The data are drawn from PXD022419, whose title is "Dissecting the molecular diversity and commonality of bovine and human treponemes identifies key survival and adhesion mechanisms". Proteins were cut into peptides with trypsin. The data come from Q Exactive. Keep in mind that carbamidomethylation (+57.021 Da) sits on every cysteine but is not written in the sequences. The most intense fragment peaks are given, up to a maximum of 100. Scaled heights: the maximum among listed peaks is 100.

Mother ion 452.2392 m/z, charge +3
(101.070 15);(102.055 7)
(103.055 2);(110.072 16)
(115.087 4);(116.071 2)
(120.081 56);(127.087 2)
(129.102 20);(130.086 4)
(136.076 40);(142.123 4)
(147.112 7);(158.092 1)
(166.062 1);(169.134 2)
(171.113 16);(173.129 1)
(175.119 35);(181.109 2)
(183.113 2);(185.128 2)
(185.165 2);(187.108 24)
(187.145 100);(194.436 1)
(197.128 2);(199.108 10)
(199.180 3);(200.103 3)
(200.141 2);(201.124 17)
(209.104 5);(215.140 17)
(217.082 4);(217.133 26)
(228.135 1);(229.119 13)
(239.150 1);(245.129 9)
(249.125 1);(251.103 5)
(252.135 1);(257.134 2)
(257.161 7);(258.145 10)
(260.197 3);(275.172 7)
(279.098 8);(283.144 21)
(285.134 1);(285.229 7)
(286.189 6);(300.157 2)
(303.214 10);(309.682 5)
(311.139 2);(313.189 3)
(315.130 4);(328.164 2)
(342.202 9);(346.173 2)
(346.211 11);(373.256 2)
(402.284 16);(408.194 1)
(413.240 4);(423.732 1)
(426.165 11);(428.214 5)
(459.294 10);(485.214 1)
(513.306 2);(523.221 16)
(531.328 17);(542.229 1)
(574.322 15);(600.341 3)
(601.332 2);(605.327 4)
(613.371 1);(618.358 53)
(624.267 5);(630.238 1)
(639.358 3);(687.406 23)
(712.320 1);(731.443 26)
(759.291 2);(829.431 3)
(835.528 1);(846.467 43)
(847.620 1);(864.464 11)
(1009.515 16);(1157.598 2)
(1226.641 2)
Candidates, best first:
1. TPFYDISEVKR [very high, 99%]
Monoisotopic mass: 1353.6929 Da; Protein: Lipoprotein (TPE_2796, S6A2D3); Position in protein: 158-168; Residues whose order the peaks leave open: T1-P2
Peak identities:
- y1 +R, 175.119
- y2 +K, 303.214
- y3 +V, 402.284
- y4 +E, 531.328
- y5 +S, 618.358
- y5(2+), 309.682
- y6 +I, 731.443
- y7 +D, 846.467
- b2 +TP, 199.108
- b3 +F, 346.173
- b5 +YD, 624.267
- y1-17, 158.092
- y2-17, 286.189
- y4-18(2+), 257.161
- y5-17, 601.332
- b3-18, 328.164
- a2, 171.113
- int(IS-28), 173.129
- int(IS-18), 183.113
- int(IS), 201.124
- int(SE), 217.082
- int(PF-28), 217.133
- int(DI), 229.119
- int(PF), 245.129
- int(YD-28), 251.103
- int(YD), 279.098
- int(FY-28), 283.144
- int(FY), 311.139
- int(PFY), 408.194
- int(FYD), 426.165
- int(PFYD), 523.221
- immonium E, 102.055
- immonium F, 120.081
- immonium Y, 136.076
Apparently also in the isolation window: TLIDLAQK [z=2] - y1 147.112, b2 215.140, y2 275.172, y3 346.211, y4 459.294, y5 574.322, y6 687.406